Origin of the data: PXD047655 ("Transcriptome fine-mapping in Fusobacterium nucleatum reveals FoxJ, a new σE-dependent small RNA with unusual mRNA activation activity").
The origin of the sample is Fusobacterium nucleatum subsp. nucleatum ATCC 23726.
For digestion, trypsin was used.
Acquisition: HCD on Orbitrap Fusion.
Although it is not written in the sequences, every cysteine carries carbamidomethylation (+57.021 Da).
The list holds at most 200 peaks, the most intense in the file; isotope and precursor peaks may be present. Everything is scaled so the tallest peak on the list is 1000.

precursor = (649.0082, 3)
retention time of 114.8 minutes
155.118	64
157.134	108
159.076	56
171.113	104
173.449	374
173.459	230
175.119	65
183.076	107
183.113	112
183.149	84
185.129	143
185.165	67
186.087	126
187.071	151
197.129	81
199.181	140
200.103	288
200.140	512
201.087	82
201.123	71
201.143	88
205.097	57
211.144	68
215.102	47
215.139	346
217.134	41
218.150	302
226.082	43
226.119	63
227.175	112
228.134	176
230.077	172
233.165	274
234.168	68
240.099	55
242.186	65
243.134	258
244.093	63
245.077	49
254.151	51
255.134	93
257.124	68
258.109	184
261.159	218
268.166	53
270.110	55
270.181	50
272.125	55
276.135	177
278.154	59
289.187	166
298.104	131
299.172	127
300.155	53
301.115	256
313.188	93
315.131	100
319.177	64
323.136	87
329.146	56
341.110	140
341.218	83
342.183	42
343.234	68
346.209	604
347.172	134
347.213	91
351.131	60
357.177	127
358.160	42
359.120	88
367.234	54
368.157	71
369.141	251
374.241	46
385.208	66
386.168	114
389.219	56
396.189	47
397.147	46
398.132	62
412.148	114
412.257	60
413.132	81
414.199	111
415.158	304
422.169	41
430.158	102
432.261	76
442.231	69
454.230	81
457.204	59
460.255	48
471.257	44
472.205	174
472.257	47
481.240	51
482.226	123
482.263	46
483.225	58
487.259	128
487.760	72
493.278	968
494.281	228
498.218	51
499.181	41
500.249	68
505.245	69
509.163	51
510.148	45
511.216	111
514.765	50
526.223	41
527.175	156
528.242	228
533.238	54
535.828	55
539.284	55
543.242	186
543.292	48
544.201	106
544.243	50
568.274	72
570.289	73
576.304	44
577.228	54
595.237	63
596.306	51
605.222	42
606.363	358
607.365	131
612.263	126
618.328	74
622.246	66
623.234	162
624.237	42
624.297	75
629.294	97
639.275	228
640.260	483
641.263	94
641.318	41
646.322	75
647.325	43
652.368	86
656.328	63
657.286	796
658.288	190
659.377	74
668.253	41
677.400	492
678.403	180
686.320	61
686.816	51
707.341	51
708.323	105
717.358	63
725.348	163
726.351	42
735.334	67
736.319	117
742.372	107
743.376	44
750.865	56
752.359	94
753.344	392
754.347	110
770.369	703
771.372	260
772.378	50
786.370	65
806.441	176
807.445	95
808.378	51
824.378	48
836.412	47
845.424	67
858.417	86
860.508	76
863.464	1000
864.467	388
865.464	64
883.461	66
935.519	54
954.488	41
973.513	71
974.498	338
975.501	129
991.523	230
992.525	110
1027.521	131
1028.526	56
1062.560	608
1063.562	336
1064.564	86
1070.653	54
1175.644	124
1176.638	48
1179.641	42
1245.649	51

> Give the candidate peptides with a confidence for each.
IENDANIIAQGEAIFGAAK - 99%

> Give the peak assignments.
157.134 internal-IA-CO
159.076 internal-DA-CO
183.076 internal-EA-H2O
185.129 internal-IA
186.087 internal-AN
187.071 internal-DA
199.181 internal-II-CO
200.103 internal-AQ
200.140 y(2)-H2O
201.087 internal-EA
201.123 y(2)-NH3
201.143 y(2)-H2O M+1
205.097 internal-FG
215.139 a(2)
218.150 y(2)
226.082 internal-EN-H2O
227.175 internal-II
228.134 internal-NI
230.077 internal-ND
233.165 internal-IF-CO
234.168 internal-IF-CO M+1
240.099 internal-GEA-H2O
243.134 b(2)
244.093 internal-EN
257.124 internal-AQG
258.109 internal-GEA
261.159 internal-IF
276.135 internal-FGA
289.187 y(3)
299.172 internal-ANI
301.115 internal-NDA
313.188 internal-IAQ
315.131 internal-QGE
341.110 internal-END-H2O
341.218 internal-NII
346.209 y(4)
347.172 internal-FGAA
347.213 y(4) M+1
357.177 b(3)
359.120 internal-END
386.168 internal-AQGE
389.219 internal-AIFG
412.257 internal-ANII
414.199 internal-DANI
415.158 internal-NDAN
430.158 internal-ENDA
472.205 b(4)
487.259 y(10)-H2O^2+
487.760 y(10)-H2O^2+ M+1
493.278 y(5)
494.281 y(5) M+1
543.242 b(5)
544.243 b(5) M+1
606.363 y(6)
607.365 y(6) M+1
629.294 a(6)
639.275 b(6)-H2O
640.260 b(6)-NH3
641.263 b(6)-NH3 M+1
657.286 b(6)
658.288 b(6) M+1
677.400 y(7)
678.403 y(7) M+1
742.372 a(7)
743.376 a(7) M+1
752.359 b(7)-H2O
753.344 b(7)-NH3
754.347 b(7)-NH3 M+1
770.369 b(7)
771.372 b(7) M+1
772.378 b(7) M+2
806.441 y(8)
807.445 y(8) M+1
863.464 y(9)
864.467 y(9) M+1
865.464 y(9) M+2
883.461 b(8)
954.488 b(9)
973.513 y(10)-H2O
974.498 y(10)-NH3
975.501 y(10)-NH3 M+1
991.523 y(10)
992.525 y(10) M+1
1062.560 y(11)
1063.562 y(11) M+1
1064.564 y(11) M+2
1175.644 y(12)
1176.638 y(12) M+1

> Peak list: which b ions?
b2, b3, b4, b5, b6, b7, b8 and b9.

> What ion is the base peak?
m/z 863.464 is identified as y(9), representing the last 9 residues (GEAIFGAAK), charge 1+.

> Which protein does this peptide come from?
Glucokinase (HMPREF0397_1096, D5RD11), residues 109 to 127.

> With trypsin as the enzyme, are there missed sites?
Count: 0.